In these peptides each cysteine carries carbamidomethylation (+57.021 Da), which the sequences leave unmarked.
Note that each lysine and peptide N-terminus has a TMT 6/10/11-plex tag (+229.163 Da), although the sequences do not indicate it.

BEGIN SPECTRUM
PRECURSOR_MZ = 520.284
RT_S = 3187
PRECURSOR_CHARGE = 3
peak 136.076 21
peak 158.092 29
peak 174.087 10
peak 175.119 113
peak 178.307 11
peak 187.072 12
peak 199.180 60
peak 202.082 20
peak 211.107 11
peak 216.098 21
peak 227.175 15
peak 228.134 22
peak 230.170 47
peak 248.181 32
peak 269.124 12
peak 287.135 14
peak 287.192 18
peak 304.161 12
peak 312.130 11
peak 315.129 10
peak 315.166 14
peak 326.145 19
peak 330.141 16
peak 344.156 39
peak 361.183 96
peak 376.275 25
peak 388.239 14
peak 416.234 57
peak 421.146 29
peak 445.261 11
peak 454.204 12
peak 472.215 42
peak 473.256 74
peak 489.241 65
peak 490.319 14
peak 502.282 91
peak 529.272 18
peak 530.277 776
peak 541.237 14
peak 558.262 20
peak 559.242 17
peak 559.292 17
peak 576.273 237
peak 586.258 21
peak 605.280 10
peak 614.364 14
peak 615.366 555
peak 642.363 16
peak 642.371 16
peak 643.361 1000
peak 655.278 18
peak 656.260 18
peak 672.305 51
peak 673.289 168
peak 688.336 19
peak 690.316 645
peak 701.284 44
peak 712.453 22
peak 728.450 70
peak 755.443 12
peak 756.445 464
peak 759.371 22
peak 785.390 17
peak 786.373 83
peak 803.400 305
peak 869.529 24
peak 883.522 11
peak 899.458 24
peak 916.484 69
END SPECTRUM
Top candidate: GEGGILINSQGER
Confidence: almost certain, 99%
Next best: none in contention
Chemical formula: C62[13C]4H112N19[15N]O23
Calculated monoisotopic mass: 1557.8314 Da
Explained intensity: 92%
Bonds covered: 12 of 12
Source protein: Succinate dehydrogenase [ubiquinone] flavoprotein subunit, mitochondrial (Sdha, Q8K2B3)
Observed mass: 1557.830 Da
Order not fixed by the main ion series: none
Peaks accounted for:
  175.119 y1 +R
  304.161 y2 +E
  361.183 y3 +G
  489.241 y4 +Q
  576.273 y5 +S
  690.316 y6 +N
  803.400 y7 +I
  916.484 y8 +L
  287.192 b1 +G
  416.234 b2 +E
  473.256 b3 +G
  530.277 b4 +G
  643.361 b5 +I
  756.445 b6 +L
  869.529 b7 +I
  158.092 y1-17
  287.135 y2-17
  344.156 y3-17
  472.215 y4-17
  558.262 y5-18
  559.242 y5-17
  672.305 y6-18
  673.289 y6-17
  785.390 y7-18
  786.373 y7-17
  899.458 y8-17
  388.239 a2
  445.261 a3
  502.282 a4
  615.366 a5
  728.450 a6
  174.087 int(NS-28)
  187.072 int(EG)
  199.180 int(IL-28)
  202.082 int(NS)
  216.098 int(SQ)
  227.175 int(IL)
  228.134 int(IN)
  312.130 int(NSQ-18)
  315.129 int(QGE)
  315.166 int(INS)
  330.141 int(NSQ)
  230.170 whole tag

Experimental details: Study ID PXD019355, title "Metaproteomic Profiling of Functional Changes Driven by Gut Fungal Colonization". The sample under study is from Mus musculus. Recorded for this sample: material: jejunal tissue. Proteins were digested with trypsin. Instrument and fragmentation method: Orbitrap Fusion Lumos, HCD.